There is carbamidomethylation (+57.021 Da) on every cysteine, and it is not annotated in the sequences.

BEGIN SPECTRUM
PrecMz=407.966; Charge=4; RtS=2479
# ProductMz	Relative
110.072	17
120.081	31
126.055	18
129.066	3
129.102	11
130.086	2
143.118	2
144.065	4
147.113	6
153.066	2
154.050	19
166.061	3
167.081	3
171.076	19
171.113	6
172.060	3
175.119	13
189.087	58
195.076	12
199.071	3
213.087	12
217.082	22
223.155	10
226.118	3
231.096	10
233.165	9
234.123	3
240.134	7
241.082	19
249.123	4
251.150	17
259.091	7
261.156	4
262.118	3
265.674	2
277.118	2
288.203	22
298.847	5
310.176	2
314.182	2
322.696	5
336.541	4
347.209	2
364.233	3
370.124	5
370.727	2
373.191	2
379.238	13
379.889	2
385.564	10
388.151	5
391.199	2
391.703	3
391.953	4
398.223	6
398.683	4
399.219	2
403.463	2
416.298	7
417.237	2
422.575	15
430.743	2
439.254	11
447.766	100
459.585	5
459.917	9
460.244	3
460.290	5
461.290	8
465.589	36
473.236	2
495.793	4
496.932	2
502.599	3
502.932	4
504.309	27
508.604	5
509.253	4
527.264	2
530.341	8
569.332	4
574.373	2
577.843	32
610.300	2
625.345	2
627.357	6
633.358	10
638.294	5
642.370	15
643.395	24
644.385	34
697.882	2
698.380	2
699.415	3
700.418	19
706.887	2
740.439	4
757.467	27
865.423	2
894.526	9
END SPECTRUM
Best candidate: SEEEFIHINNKLR (prob. 99%)
Modified residues: none
Formula: C71H113N21O23
Cleavages seen: 11 of 12
Protein match: Lysine--tRNA ligase (KARS1, Q15046)
Precursor neutral mass: 1627.835 Da
Order not shown by the fragments: S1-E2
Assigned peaks: immonium H = 110.072; immonium F = 120.081; y1 = 175.119; a2 = 189.087; b2-H2O = 199.071; b2 = 217.082; int(IH-CO) = 223.155; int(EE-CO) = 231.096; int(EE-H2O) = 241.082; int(EF-CO) = 249.123; int(IH) = 251.150; int(EE) = 259.091; y4^2 = 265.674; int(EF) = 277.118; y2 = 288.203; y7^3 = 298.847; y5-NH3^2 = 314.182; y5^2 = 322.696; y8^3 = 336.541; int(IHI) = 364.233; y6-NH3^2 = 370.727; y6^2 = 379.238; y9^3 = 385.564; precursor-H2O^4 = 403.463; y3 = 416.298; y7-NH3^2 = 439.254; y7^2 = 447.766; y8-NH3^2 = 495.793; y8^2 = 504.309; int(EFIH) = 527.264; y4 = 530.341; y9-NH3^2 = 569.332; y9^2 = 577.843; y5-NH3 = 627.357; y10-H2O^2 = 633.358; y10^2 = 642.370; y5 = 644.385; y11-H2O^2 = 697.882; y11-H2O^2 isotope = 698.380; y11^2 = 706.887; y6-NH3 = 740.439; y6 = 757.467; y7 = 894.526

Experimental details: Origin (species): Homo sapiens. Proteins were cut into peptides with trypsin. Fragmentation = HCD.